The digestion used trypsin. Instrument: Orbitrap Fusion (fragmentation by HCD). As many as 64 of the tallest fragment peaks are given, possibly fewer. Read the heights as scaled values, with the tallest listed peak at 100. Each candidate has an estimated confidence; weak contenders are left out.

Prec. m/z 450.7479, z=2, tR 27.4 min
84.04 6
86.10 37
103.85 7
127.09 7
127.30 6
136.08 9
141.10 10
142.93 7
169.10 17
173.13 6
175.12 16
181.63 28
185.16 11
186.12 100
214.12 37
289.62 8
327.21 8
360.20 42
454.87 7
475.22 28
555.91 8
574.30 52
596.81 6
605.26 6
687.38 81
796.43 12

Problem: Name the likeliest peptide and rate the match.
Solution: NVLVDANR
P(correct): 99%
Next best: nothing close

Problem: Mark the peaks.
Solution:
- 86.10: imm L/I
- 175.12: y1+
- 186.12: a2+
- 214.12: b2+
- 327.21: b3+
- 360.20: y3+
- 475.22: y4+
- 574.30: y5+
- 687.38: y6+

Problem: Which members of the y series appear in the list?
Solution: y1, y3, y4, y5 and y6.

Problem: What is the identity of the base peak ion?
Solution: Ion: a2+. m/z: 186.12. Corresponds to the first 2 residues (NV), charge 1+, minus CO.

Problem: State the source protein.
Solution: ATP synthase subunit delta, chloroplastic (ATPD, Q9SSS9), residues 124 to 131.

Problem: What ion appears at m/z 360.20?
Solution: It is y3+ at m/z 360.20: the last 3 residues (ANR), charge 1+.